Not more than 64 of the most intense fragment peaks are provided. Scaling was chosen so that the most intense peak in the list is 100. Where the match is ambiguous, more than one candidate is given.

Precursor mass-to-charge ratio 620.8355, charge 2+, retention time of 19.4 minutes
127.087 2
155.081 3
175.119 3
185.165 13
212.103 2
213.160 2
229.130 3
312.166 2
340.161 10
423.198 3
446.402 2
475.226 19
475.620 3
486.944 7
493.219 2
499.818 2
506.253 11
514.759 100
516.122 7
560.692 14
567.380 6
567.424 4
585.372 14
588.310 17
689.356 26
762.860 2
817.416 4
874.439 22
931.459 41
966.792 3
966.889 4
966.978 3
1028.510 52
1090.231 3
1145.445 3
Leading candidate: VIPGGQTIGNER 99%
Modifications: none
Chemical formula: C52H89N17O18
Error: -0.6 ppm
Cleavages seen: 8 of 11
Taxon: Spironucleus salmonicida
Precursor neutral mass: 1239.656 Da
Order taken from the database: V1-I2, G9-E11
Labelled peaks:
127.087,internal PG-CO
155.081,internal PG
175.119,y1
185.165,a2
212.103,internal PGG
213.160,b2
340.161,internal PGGQ
475.226,y4
514.759,y10^2+
588.310,y5
689.356,y6
817.416,y7
874.439,y8
931.459,y9
1028.510,y10

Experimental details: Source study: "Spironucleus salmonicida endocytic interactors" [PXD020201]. The biological material was derived from Spironucleus salmonicida. The study looks at the endocytic system of Giardia lamblia and related metamonads, including clathrin heavy chain (CHC) and light chain across lineages. For Spironucleus salmonicida, HA-tagged CHC interactors were identified by native (non-cross-linked) co-immunoprecipitation, with co-IPs from non-transgenic wild-type parasites as controls. Sample conditions: extract: native anti-HA co-immunoprecipitation eluate. Cleaved with trypsin. MS/MS acquired on Orbitrap Fusion Lumos.